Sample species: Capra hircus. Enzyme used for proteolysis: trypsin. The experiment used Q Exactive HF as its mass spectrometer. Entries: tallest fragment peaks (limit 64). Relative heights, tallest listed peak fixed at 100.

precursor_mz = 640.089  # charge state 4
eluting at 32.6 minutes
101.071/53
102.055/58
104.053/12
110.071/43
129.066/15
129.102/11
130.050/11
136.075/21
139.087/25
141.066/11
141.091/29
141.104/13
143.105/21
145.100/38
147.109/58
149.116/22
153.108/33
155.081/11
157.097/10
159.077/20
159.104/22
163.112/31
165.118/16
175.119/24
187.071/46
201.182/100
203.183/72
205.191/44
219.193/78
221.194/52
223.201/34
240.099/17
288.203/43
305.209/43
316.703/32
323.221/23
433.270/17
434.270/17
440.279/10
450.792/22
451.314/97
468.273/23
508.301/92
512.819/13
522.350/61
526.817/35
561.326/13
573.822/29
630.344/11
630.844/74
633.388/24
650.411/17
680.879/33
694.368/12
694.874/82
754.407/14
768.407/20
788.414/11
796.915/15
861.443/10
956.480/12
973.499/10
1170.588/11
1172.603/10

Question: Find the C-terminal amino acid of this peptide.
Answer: That is lysine (K).

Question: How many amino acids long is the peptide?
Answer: Number of residues: 14.

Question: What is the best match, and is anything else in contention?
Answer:
  [iTRAQ8plex]-YK[iTRAQ8plex]DMNQFGEGEQAK[iTRAQ8plex] (99%)

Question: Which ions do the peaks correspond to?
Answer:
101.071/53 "Imm-Q"
102.055/58 "Imm-E"
104.053/12 "Imm-M"
110.071/43 "?"
129.066/15 "?"
129.102/11 "?"
130.050/11 "?"
136.075/21 "Imm-Y"
139.087/25 "?"
141.066/11 "?"
141.091/29 "?"
141.104/13 "?"
143.105/21 "?"
145.100/38 "?"
147.109/58 "?"
149.116/22 "?"
153.108/33 "?"
155.081/11 "?"
157.097/10 "?"
159.077/20 "?"
159.104/22 "?"
163.112/31 "?"
165.118/16 "?"
175.119/24 "?"
187.071/46 "?"
201.182/100 "?"
203.183/72 "?"
205.191/44 "?"
219.193/78 "?"
221.194/52 "?"
223.201/34 "?"
240.099/17 "?"
288.203/43 "?"
305.209/43 "intact tag"
316.703/32 "?"
323.221/23 "?"
433.270/17 "?"
434.270/17 "?"
440.279/10 "a1"
450.792/22 "b2(2+)"
451.314/97 "y1"
468.273/23 "b1"
508.301/92 "b3(2+)"
512.819/13 "?"
522.350/61 "y2"
526.817/35 "?"
561.326/13 "?"
573.822/29 "b4(2+)"
630.344/11 "?"
630.844/74 "b5(2+)"
633.388/24 "y3-17"
650.411/17 "y3"
680.879/33 "?"
694.368/12 "?"
694.874/82 "b6(2+)"
754.407/14 "?"
768.407/20 "b7(2+)"
788.414/11 "b8-17(2+)"
796.915/15 "b8(2+)"
861.443/10 "b9(2+)"
956.480/12 "?"
973.499/10 "?"
1170.588/11 "?"
1172.603/10 "?"

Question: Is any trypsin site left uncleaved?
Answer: 1, namely after K2.

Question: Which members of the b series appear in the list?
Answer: b1, b2, b3, b4, b5, b6, b7, b8 and b9.